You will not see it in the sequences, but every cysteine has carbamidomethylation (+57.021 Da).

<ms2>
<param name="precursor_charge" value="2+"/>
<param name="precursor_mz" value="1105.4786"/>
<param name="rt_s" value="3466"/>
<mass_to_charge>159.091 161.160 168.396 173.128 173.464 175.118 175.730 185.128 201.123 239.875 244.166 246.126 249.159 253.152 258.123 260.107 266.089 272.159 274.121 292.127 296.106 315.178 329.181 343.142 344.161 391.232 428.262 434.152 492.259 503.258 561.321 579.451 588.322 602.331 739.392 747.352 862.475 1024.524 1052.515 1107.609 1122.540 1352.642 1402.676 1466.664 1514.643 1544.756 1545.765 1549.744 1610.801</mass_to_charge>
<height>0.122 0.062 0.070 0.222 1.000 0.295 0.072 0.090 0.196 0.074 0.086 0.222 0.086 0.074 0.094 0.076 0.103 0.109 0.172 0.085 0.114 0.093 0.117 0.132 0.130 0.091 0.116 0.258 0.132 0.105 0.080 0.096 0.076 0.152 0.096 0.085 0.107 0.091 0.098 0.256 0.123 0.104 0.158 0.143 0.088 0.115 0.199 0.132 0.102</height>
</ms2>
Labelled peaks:
- y1 +R, 175.118
- y4 +LGM[+15.9949], 492.259
- y10, 1122.540
- y12 +TE, 1352.642
- y13 +N, 1466.664
- b2 +CL, 274.121
- b3 +C, 434.152
- y3-CH4SO, 315.178
- y4-CH4SO, 428.262
- y5-NH3, 588.322
- y13-CH4SO, 1402.676
- y14-CH4SO, 1549.744
- a2, 246.126
Possible peptides:
* CLCYFNTETNCAAILGM[+15.9949]R [highly likely]
Chemical formula: C91H144N26O30S4; Matched intensity: 29%; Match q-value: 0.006; Precursor neutral mass: 2208.943 Da

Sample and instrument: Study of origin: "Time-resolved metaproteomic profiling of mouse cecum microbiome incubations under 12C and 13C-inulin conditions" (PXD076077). Peptides were generated by digestion with trypsin. The mass spectrometer used was Orbitrap Fusion, with HCD as the fragmentation method.